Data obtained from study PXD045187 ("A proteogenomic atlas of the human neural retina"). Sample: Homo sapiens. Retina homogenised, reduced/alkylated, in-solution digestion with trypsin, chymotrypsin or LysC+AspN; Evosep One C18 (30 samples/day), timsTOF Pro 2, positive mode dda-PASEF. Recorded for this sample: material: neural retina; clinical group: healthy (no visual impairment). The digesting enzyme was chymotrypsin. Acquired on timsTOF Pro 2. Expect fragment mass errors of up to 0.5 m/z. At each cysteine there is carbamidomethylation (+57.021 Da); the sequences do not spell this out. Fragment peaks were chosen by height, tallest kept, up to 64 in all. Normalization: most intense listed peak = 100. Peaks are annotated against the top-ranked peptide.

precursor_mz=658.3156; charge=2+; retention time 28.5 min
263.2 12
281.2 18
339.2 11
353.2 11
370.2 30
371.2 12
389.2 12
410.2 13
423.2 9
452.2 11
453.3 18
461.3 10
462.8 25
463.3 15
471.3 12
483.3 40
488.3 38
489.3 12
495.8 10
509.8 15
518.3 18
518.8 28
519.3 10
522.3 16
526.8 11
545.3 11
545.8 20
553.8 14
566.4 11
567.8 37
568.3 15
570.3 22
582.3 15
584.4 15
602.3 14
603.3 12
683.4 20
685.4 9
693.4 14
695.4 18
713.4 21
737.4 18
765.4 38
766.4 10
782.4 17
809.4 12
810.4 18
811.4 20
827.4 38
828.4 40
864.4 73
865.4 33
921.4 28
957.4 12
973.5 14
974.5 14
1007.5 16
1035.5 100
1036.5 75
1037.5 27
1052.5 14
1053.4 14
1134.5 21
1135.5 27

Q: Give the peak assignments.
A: y2 = 281.2, y4 = 452.2, y9 = 973.5, b7 = 765.4, b8 = 864.4, b9 = 921.4, b10 = 1035.5, b11 = 1134.5, b11++ = 567.8, y2-H2O = 263.2, a7 = 737.4, b7 iso1 = 766.4, b8 iso1 = 865.4, b10 iso1 = 1036.5

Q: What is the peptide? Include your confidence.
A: DNLGDHLVGNVY (0.99)

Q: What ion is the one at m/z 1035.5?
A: m/z 1035.5 = b10; the first 10 residues (DNLGDHLVGN), charge 1+.

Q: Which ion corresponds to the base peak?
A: The ion b10 accounts for m/z 1035.5: the first 10 residues (DNLGDHLVGN), charge 1+.